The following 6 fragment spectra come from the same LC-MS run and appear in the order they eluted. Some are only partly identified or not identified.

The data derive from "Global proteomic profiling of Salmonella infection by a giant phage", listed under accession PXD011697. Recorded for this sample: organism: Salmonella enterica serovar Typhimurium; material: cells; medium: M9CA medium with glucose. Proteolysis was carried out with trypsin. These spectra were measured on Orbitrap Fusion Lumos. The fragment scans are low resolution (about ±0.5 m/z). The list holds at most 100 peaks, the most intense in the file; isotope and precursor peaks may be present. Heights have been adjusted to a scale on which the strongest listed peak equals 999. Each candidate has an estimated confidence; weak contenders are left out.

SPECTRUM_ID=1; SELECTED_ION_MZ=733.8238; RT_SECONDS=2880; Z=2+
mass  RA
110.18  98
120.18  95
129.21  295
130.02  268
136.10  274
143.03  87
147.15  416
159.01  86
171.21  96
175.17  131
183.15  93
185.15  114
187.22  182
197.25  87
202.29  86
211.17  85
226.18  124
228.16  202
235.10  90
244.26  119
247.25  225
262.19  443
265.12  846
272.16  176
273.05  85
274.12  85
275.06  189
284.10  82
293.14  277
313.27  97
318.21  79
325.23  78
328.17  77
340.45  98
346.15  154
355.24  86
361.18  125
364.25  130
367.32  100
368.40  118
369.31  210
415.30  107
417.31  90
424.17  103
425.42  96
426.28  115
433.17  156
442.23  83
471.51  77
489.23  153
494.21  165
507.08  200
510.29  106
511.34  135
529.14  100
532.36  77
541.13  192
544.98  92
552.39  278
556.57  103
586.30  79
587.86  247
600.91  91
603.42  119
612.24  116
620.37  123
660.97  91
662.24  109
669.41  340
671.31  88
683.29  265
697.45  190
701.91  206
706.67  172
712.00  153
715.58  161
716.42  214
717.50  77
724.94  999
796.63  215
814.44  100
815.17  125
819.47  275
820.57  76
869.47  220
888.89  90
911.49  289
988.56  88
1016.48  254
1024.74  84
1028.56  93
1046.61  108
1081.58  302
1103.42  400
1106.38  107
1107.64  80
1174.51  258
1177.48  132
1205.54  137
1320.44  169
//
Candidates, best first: {"EYASFTQEQVDK with a sodium ion in place of a proton (+21.982 Da) (unlocalised)": "strong"}
Peak assignments:
120.18: immonium F
136.10: immonium Y
147.15: y1+
262.19: y2+
265.12: a2+
275.06: b2-H2O+
293.14: b2+
346.15: b3-H2O+
361.18: y3+
364.25: b3+
433.17: b4-H2O+
489.23: y4+
552.39: y9++
587.86: y10++
669.41: y11++
724.94: precursor-H2O++
869.47: y7+
1016.48: y8+
1103.42: y9+
1106.38: b9+
1174.51: y10+
1205.54: b10+

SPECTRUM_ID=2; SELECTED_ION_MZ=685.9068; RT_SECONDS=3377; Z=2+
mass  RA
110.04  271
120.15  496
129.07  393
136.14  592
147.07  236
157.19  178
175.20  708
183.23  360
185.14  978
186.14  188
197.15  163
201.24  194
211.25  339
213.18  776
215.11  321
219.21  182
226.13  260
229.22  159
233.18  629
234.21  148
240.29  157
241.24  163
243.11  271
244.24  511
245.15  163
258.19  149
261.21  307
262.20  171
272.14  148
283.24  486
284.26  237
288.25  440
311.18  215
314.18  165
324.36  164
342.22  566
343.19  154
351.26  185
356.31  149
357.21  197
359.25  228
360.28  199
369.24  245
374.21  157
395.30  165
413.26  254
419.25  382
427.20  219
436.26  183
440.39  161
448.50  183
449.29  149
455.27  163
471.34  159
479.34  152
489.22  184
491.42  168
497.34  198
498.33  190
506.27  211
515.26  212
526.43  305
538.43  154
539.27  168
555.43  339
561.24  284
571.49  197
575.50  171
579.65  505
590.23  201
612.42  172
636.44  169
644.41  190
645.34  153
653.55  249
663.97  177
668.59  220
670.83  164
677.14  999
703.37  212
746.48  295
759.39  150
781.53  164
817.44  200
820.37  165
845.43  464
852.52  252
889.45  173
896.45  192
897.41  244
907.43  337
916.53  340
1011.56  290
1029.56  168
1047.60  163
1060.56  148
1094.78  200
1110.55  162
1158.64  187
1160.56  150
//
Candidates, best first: {"VIEIAVK[+57.0215]GM[+15.9949]LPK": "moderate"}
Peak assignments:
129.07: y1-H2O+
147.07: y1+
185.14: a2+
213.18: b2+
226.13: y2-H2O+
244.24: y2+
314.18: a3+
342.22: b3+
357.21: y3+
455.27: b4+
526.43: b5+
561.24: y5+
636.44: y11++
677.14: precursor-H2O++
746.48: y6+
845.43: y7+
916.53: y8+
1029.56: y9+
1158.64: y10+

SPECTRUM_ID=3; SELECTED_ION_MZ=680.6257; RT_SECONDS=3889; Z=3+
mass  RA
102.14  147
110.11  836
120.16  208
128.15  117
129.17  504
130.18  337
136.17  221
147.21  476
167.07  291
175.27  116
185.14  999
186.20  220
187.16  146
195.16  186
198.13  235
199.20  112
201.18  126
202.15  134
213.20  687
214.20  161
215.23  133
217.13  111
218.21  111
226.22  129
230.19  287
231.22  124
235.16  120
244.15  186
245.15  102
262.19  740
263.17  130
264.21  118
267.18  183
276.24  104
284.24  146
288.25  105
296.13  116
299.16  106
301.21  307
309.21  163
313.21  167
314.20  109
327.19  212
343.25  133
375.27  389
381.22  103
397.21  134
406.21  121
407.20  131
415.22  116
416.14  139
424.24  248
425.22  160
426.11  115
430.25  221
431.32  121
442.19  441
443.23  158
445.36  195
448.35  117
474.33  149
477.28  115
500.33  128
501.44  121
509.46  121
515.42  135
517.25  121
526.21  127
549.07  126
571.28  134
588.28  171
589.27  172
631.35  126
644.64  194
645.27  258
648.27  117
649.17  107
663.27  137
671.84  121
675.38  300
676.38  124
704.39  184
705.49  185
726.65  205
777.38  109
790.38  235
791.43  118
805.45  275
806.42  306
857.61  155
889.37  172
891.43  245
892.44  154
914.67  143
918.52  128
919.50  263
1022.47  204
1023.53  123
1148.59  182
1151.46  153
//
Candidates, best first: {"[+26.0157]-EGNDFYHEMTDSNVIDK": "weak", "[+26.0157]-EGNDFYHEMTDSNVLDK": "weak"}
Leucine and isoleucine cannot be told apart here.
Peak assignments, assuming the first:
110.11: immonium H
120.16: immonium F
128.15: a1+
129.17: y1-H2O+
136.17: immonium Y
147.21: y1+
185.14: a2+
195.16: b2-H2O+
213.20: b2+
244.15: y2-H2O+
262.19: y2+
299.16: a3+
309.21: b3-H2O+
327.19: b3+
375.27: y3+
424.24: b4-H2O+
442.19: b4+
443.23: b4+ isotope
445.36: b7++
474.33: y4+
588.28: y5+
589.27: b5+
675.38: y6+
676.38: y6+ isotope
726.65: y12++ or b12++
790.38: y7+
791.43: y7+ isotope
857.61: y14++
889.37: b7+
891.43: y8+
892.44: y8+ isotope
914.67: y15++
1022.47: y9+
1023.53: y9+ isotope

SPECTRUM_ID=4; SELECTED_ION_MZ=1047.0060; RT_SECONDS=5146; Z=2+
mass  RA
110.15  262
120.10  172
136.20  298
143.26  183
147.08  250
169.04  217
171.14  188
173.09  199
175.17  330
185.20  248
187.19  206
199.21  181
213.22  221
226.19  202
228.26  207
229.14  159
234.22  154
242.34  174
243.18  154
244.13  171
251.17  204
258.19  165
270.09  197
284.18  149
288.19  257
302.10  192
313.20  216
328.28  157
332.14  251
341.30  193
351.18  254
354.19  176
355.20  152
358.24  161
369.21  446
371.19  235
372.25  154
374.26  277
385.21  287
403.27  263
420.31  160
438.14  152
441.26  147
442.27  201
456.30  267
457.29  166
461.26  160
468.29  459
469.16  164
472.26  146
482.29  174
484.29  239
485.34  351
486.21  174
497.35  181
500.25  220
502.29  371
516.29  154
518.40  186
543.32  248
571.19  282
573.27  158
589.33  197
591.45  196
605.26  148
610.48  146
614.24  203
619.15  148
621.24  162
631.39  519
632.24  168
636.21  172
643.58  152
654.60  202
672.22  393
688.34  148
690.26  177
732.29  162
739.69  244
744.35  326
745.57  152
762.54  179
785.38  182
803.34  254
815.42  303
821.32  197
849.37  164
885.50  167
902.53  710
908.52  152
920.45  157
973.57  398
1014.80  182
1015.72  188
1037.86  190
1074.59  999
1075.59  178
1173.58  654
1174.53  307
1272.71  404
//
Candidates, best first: {"ATDDGETMVVTASAIEQNLK": "very strong"}
Peak assignments:
147.08: y1+
173.09: b2+
270.09: b3-H2O+
288.19: b3+
374.26: y3+
385.21: b4-H2O+
403.27: b4+
442.27: b5-H2O+
484.29: y4-H2O+
502.29: y4+
571.19: b6-H2O+
589.33: b6+
631.39: y5+
632.24: y5+ isotope
672.22: b7-H2O+
690.26: b7+
744.35: y6+
803.34: b8-H2O+
815.42: y7+
821.32: b8+
885.50: y8-NH3+
902.53: y8+
920.45: b9+
973.57: y9+
1074.59: y10+
1075.59: y10+ isotope
1173.58: y11+
1174.53: y11+ isotope
1272.71: y12+

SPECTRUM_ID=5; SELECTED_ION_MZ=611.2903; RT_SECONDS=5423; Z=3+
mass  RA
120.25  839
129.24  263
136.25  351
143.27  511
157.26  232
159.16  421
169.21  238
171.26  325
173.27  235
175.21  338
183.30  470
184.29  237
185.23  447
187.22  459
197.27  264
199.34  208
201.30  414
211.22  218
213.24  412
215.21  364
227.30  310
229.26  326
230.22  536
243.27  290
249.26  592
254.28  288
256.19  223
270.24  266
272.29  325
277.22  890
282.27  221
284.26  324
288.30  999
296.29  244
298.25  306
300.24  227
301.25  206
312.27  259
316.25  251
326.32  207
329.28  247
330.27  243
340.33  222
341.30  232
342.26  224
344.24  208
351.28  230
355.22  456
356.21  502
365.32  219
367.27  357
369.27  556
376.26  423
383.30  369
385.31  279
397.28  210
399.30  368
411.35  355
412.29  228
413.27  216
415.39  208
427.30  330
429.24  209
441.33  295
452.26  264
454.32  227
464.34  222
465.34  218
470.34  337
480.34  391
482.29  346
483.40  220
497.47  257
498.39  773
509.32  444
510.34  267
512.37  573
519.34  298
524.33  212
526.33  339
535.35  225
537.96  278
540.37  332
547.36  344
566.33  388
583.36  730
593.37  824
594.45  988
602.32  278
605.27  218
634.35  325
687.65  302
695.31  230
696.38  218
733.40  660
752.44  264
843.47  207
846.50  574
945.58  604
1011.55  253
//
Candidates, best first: {"NDVEWLGFHWSGDIR picked at isotope +1": "very strong"}
Peak assignments:
120.25: immonium F
157.26: y1-H2O+
159.16: immonium W
175.21: y1+
230.22: b2+
270.24: y2-H2O+
288.30: y2+
312.27: b3-NH3+
329.28: b3+
385.31: y3-H2O+
441.33: b4-NH3+
509.32: y8++
537.96: y9++
547.36: y5+
594.45: y10++
605.27: precursor-H2O+++
687.65: y11++
733.40: y6+

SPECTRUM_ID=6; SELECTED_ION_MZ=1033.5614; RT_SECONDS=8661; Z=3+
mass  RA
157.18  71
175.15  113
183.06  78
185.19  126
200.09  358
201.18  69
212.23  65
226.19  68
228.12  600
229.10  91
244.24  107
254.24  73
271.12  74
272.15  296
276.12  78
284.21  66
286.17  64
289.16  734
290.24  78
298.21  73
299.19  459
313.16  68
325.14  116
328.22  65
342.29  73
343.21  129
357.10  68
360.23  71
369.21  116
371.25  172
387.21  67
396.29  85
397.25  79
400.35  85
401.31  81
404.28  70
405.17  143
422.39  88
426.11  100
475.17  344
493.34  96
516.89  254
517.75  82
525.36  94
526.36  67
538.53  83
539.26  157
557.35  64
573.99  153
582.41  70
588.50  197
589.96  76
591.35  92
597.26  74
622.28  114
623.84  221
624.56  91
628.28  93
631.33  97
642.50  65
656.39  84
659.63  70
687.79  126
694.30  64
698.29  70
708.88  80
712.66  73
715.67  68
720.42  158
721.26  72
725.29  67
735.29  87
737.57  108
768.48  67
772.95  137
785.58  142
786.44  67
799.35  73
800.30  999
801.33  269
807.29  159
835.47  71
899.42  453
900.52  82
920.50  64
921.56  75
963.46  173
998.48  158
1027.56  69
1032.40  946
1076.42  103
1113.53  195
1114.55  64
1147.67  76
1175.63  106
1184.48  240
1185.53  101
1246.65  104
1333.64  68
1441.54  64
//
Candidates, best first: {"NIAPPNLAELLDLVALGTVADVVPLDAN[+0.9840]NR": "strong"}
Peak assignments:
175.15: y1+
200.09: a2+
228.12: b2+
272.15: y2-NH3+
289.16: y2+
299.19: b3+
396.29: b4+
404.28: y3+
475.17: y4+
493.34: b5+
557.35: y10++
573.99: b11++
631.33: b12++
720.42: b7+
721.26: b7+ isotope
737.57: b14++
772.95: b15++
800.30: y7+
801.33: y7+ isotope
899.42: y8+
900.52: y8+ isotope
920.50: b9+
998.48: y9+
1113.53: y10+
1114.55: y10+ isotope
1184.48: y11+
1185.53: y11+ isotope